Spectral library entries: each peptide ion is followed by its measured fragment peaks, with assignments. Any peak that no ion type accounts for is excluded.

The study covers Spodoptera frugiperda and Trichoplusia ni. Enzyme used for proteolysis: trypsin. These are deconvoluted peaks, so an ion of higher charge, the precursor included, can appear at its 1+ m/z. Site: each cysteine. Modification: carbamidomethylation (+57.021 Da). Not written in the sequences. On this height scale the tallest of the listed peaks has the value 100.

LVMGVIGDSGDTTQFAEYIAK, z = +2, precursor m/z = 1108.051
129.102 13 y1-H2O
136.075 3 immonium Y
147.113 4 y1
185.165 39 a2
189.070 26 internal MG
201.088 3 internal AE
213.160 44 b2
218.151 23 y2
231.116 4 internal VM
270.182 25 internal GVI
286.140 4 internal IGD
288.138 84 internal VMG
331.233 14 y3
344.199 5 b3
364.151 3 internal AEY
373.227 29 a4
387.204 23 internal VMGV
401.222 100 b4
472.296 43 a5
494.295 25 y4
500.290 40 b5
623.342 16 y5
694.375 30 y6
841.452 33 y7
969.513 6 y8
1070.548 11 y9
1171.595 28 y10
1286.634 6 y11
1343.639 32 y12
1430.673 27 y13
1545.716 31 y14
1602.735 76 y15
1603.725 98 y15 13C
1715.809 95 y16
1871.912 5 y18
Match confidence: 99%

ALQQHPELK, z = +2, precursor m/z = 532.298
129.103 12 y1-H2O
147.113 29 y1
157.134 83 a2
185.128 9 b2
227.103 7 internal PE
260.198 36 y2
266.126 7 internal QH
313.189 6 b3
431.233 32 y7-H2O(2+)
486.294 89 y4
578.308 26 b5
605.339 21 y5-H2O
623.356 12 y5
751.412 25 y6
804.402 12 b7
861.466 8 y7-H2O
862.445 100 y7-NH3
879.471 47 y7
992.555 31 y8
Match confidence: 99%